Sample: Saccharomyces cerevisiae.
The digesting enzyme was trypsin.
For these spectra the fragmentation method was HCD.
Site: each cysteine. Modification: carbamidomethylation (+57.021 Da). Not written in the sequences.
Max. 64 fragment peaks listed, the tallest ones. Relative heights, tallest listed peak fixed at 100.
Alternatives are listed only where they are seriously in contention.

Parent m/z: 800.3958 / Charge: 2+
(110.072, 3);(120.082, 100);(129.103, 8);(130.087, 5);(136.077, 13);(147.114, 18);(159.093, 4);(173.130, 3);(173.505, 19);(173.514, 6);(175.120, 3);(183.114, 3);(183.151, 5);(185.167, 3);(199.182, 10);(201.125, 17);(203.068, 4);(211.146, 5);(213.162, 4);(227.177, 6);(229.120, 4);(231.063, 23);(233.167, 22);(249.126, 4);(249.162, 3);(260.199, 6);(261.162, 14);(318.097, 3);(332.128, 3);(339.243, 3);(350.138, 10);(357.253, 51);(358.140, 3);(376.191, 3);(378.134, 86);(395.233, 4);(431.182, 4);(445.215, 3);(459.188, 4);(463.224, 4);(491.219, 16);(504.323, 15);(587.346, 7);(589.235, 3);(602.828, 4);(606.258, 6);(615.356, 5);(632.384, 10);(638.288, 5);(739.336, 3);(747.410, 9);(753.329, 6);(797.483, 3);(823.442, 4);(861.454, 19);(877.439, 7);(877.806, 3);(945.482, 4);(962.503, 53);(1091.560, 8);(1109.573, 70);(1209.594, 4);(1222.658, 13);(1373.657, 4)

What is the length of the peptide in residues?
Its length is 13 residues.

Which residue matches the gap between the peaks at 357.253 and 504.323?
The gap amounts to 147.070; the matching residue is phenylalanine (F) at residue mass 147.068.

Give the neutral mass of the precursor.
(m/z − 1.00728) × 2 = 1598.777 Da.

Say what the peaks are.
147.11,y1 +K
260.20,y2 +L
357.25,y3 +P
504.32,y4 +F
632.38,y5 +Q
747.41,y6 +D
861.45,y7 +N
962.50,y8 +T
1109.57,y9 +F
1222.66,y10 +L
231.06,b2 +DD
378.13,b3 +F
491.22,b4 +L
638.29,b5 +F
739.34,b6 +T
129.10,y1-H2O
130.09,y1-NH3
339.24,y3-H2O
615.36,y5-NH3
945.48,y8-NH3
1091.56,y9-H2O
602.83,y10-H2O++
203.07,a2
350.14,a3
463.22,a4
183.15,int PL-CO
211.15,int PL
233.17,int FL-CO
249.13,int FT
261.16,int FL
358.14,int NDQ
376.19,int DFL
459.19,int TNDQ
120.08,imm. F

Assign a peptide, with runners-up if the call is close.
* DDFLFTNDQFPLK, secure